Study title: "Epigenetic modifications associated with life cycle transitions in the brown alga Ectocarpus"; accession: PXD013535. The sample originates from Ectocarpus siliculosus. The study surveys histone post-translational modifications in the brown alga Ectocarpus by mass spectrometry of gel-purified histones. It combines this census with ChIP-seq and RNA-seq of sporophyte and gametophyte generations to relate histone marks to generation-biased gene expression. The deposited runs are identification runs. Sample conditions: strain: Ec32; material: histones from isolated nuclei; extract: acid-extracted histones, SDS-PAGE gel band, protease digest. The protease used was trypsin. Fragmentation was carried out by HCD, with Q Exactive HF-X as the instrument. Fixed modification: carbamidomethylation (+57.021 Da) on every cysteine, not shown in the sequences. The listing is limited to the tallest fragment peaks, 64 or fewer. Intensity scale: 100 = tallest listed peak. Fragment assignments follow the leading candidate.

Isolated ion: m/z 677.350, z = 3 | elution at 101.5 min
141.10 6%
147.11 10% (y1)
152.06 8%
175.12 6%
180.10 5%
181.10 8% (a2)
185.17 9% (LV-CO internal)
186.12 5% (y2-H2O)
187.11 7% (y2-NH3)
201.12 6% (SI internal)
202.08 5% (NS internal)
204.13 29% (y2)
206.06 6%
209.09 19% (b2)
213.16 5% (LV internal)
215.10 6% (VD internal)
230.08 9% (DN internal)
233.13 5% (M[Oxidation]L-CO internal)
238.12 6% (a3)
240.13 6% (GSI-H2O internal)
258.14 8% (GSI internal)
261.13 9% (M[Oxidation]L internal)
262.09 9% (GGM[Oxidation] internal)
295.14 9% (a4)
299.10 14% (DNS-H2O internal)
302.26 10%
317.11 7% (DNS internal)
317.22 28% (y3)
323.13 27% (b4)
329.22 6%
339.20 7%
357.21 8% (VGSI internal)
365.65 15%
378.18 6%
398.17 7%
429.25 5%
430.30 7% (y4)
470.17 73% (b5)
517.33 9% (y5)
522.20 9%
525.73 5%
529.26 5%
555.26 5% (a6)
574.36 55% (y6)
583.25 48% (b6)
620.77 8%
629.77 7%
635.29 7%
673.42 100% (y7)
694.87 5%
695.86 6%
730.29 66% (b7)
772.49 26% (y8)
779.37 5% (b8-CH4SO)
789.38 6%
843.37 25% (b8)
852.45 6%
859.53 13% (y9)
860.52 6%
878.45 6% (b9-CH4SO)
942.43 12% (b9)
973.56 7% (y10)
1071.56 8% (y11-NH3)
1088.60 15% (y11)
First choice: [Gln->pyro-Glu]-QPGGM[Oxidation]LM[Oxidation]LVDNSVVGSIIGK, probability 99%
Elemental formula: C87H148N22O29S2; Calculated monoisotopic mass: 2029.0224 Da; Share of listed intensity explained: 82%; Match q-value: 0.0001; Precursor neutral mass: 2029.028 Da